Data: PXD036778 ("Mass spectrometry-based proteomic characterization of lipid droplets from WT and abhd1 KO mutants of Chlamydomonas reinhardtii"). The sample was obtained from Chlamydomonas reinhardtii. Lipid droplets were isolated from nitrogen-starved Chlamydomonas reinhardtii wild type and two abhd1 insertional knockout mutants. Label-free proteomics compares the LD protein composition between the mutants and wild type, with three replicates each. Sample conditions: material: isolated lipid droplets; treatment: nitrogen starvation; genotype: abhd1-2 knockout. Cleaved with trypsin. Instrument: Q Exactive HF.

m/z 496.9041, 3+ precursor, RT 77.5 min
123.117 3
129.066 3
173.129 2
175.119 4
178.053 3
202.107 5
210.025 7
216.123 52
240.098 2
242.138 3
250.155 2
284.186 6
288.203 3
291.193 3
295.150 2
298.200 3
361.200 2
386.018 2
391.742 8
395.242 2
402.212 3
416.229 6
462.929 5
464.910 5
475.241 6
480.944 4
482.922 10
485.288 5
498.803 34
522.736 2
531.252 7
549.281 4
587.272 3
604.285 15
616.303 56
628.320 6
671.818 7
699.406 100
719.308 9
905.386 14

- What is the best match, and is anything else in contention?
  EQGLRWDENWR
Probability: 0.99
Other possibilities: none in contention

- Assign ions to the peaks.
  616.303 is y9(2+), 604.285 is y4, 905.386 is y6, 719.308 is y5, 531.252 is y7(2+), 671.818 is y10-NH3(2+), 475.241 is y3, 175.119 is y1, 361.200 is y2, 522.736 is y7-NH3(2+), 240.098 is b2-H2O

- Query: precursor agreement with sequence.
  Against the calculated m/z of 496.9041, the error is -0.1 ppm.

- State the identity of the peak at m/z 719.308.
  It is y5 at m/z 719.308: the last 5 residues (DENWR), charge 1+.

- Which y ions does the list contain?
  y1, y2, y3, y4, y5, y6, y7 and y9.

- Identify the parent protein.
  Glycosyltransferase subfamily 4-like N-terminal domain-containing protein (CHLRE_12g516550v5, A0A2K3D3T2), residues 364 to 374.